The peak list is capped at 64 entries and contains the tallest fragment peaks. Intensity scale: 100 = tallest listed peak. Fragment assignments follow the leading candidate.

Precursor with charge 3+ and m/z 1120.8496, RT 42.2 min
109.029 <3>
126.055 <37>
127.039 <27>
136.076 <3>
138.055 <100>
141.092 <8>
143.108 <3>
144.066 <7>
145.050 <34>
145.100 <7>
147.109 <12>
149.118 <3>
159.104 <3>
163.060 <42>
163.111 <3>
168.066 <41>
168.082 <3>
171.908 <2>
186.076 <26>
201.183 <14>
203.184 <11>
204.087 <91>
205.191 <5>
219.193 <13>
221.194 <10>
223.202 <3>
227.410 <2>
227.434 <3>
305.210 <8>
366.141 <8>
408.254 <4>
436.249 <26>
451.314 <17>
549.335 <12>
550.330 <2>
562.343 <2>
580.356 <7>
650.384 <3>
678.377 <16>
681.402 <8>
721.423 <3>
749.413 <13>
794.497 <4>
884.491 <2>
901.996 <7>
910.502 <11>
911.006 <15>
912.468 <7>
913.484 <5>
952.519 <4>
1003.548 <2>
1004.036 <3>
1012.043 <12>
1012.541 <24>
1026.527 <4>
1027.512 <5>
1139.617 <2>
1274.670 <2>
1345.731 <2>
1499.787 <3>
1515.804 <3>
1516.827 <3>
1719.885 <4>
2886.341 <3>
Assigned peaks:
451.314 y1 +K[+304.2054]
580.356 y2 +E
681.402 y3 +T
794.497 y4 +L
436.249 b1 +[+304.2054]-M
549.335 b2 +L
678.377 b3 +E
749.413 b4 +A
912.468 b5 +Y
1026.527 b6 +N
1139.617 b7 +L
562.343 y2-H2O
408.254 a1
650.384 a3
721.423 a4
138.055 oxonium HexNAc fragment
144.066 oxonium HexNAc fragment
168.066 oxonium HexNAc-2H2O
186.076 oxonium HexNAc-H2O
204.087 oxonium HexNAc
366.141 oxonium HexHexNAc
910.502 Y0++
1012.043 Y1++
136.076 imm(Y)
305.210 tag ion
911.006 Y0++ iso1
1012.541 Y1++ iso1
Likeliest peptide: [+304.2054]-MLEAYN[+1540.5285]LTEK[+304.2054]
Confidence: very likely, 90%
Modifications: an iTRAQ 8-plex tag on the N-terminus, an N-glycan of composition HexNAc2Hex7 on N6 and an iTRAQ 8-plex tag on K10 | Elemental formula: C125[13C]14H230N20[15N]2O69S | Precursor error: -0.8 ppm | Matched intensity: 61% | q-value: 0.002 | Neutral mass: 3359.527 Da | Stretches of unproven order: none

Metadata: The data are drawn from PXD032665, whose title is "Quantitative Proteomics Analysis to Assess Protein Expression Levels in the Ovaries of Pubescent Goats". Biological source: Capra hircus. Conditions of this sample: strain: Anhui white goat; material: ovary; itraq mix: prepubertal and pubertal ovaries. Digested with trypsin. Recorded on Q Exactive HF.